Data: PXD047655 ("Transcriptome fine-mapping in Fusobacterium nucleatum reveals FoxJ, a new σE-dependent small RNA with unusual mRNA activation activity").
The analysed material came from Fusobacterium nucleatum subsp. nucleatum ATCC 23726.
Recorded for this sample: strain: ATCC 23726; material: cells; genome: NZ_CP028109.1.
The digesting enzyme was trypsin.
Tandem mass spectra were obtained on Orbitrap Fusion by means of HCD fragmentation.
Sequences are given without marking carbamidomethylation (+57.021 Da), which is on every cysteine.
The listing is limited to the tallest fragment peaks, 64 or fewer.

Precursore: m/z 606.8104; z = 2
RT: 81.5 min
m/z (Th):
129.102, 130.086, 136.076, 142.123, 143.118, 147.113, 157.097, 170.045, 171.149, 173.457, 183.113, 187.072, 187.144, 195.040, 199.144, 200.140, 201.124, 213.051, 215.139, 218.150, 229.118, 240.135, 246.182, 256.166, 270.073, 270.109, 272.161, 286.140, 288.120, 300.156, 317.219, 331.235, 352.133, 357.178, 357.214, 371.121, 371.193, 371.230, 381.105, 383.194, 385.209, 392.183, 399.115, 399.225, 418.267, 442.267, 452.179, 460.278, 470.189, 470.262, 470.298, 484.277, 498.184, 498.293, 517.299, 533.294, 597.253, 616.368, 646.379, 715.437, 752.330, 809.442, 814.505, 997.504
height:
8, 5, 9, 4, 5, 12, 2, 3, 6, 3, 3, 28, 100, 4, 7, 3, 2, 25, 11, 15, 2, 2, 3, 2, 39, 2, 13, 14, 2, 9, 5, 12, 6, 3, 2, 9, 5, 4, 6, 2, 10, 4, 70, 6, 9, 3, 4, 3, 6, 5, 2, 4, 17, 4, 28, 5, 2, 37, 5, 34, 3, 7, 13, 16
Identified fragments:
399.115,b4
270.073,b3
616.368,y6
715.437,y7
517.299,y5
187.072,int GE
213.051,b2
498.184,b5
218.150,y2
286.140,int GEV
814.505,y8
331.235,y3
147.113,y1
385.209,int GEVV
371.121,a4
300.156,int GEI
129.102,y1-18
199.144,int VV
399.225,int VGEI
171.149,int VV-28
381.105,b4-18
470.189,a5
130.086,y1-17
371.193,int GEIA
195.040,b2-18
442.267,y4-18
200.140,y2-18
460.278,y4
201.124,y2-17
597.253,b6
229.118,int EV
157.097,int VG
256.166,int VVG
Ranked matches:
  DN(-nh3)GEVVVGEIAK 0.75
  something unlisted 0.25
Measured neutral mass: 1211.606 Da